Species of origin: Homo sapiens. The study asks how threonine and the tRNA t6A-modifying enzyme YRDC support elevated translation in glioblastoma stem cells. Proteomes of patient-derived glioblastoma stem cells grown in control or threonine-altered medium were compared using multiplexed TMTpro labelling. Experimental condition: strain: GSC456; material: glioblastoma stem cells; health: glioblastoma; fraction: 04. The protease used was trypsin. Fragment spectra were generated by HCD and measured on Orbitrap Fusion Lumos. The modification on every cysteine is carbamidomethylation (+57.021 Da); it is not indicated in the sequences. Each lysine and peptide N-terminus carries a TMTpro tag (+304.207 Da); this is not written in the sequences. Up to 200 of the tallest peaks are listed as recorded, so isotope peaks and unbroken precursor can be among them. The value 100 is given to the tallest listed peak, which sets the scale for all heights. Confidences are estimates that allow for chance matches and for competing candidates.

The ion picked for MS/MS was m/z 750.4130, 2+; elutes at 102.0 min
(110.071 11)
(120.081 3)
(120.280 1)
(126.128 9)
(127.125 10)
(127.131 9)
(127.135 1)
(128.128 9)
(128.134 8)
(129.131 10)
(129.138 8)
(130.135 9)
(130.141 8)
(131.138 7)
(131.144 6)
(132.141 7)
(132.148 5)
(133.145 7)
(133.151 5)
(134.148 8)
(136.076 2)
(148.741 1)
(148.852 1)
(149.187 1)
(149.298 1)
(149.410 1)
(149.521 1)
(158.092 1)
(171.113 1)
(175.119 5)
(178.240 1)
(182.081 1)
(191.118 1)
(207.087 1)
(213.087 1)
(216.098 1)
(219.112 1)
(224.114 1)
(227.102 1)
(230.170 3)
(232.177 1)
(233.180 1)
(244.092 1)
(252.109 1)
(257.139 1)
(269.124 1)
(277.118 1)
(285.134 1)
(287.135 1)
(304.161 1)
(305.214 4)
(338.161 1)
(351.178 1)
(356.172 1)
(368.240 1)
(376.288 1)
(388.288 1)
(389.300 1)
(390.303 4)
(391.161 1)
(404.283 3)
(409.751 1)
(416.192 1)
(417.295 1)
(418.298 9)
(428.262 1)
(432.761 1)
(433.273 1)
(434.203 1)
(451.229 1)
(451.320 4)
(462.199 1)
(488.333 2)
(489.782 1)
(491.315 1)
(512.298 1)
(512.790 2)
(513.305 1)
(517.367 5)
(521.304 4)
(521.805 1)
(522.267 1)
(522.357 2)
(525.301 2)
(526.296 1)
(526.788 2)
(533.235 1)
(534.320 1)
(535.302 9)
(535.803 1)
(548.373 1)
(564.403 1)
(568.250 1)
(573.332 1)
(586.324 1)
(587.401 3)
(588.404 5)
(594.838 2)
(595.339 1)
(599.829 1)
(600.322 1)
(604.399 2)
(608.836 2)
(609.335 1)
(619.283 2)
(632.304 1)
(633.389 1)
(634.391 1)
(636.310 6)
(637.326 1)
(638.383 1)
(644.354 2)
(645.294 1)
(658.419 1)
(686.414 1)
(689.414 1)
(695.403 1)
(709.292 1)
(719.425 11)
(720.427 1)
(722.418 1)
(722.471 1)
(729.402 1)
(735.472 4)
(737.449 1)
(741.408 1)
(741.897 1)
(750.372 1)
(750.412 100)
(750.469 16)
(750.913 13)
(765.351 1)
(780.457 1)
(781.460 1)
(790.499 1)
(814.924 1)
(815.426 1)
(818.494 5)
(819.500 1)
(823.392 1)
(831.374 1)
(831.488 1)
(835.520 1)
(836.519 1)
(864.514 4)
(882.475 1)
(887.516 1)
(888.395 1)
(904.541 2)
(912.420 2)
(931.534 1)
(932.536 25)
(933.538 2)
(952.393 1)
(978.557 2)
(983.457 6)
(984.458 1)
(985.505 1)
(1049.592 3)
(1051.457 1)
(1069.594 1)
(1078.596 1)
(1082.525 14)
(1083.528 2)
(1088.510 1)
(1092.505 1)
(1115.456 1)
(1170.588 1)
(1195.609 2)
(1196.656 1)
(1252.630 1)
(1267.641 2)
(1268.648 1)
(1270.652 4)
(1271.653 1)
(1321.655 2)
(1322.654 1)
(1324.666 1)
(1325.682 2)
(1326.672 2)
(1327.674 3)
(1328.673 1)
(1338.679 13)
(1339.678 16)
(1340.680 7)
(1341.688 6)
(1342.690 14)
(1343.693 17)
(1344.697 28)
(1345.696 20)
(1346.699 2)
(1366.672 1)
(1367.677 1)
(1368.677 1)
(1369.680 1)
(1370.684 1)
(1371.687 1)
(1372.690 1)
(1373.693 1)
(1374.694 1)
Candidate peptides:
- IVAFENAFER (secure)
Elemental formula: C63[13C]7H107N15[15N]2O19; Calculated mass: 1498.8105 Da; Matched intensity: 49%; Bonds covered: 9 of 9; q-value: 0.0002; Taxon: Homo sapiens; Order taken from the database: none
Interpreted peaks:
  175.119 y1
  304.161 y2
  451.229 y3
  522.267 y4
  636.310 y5
  765.351 y6
  912.420 y7
  983.457 y8
  1082.525 y9
  418.298 b1
  517.367 b2
  588.404 b3
  735.472 b4
  864.514 b5
  978.557 b6
  1049.592 b7
  1196.656 b8
  158.092 y1-NH3
  287.135 y2-NH3
  434.203 y3-NH3
  619.283 y5-NH3
  390.303 a1
  836.519 a5
  741.408 precursor-H2O++
  741.897 precursor-NH3++
  750.412 precursor++
  391.161 int(FEN)
  462.199 int(AFEN)
  120.081 imm F
  305.214 tag ion
  126.128 reporter
  127.125 reporter
  127.131 reporter
  127.135 reporter
  128.128 reporter
  128.134 reporter
  129.131 reporter
  129.138 reporter
  130.135 reporter
  130.141 reporter
  131.138 reporter
  131.144 reporter
  132.141 reporter
  132.148 reporter
  133.145 reporter
  133.151 reporter
  134.148 reporter
  750.913 precursor++ iso1
  984.458 y8 iso1
  1083.528 y9 iso1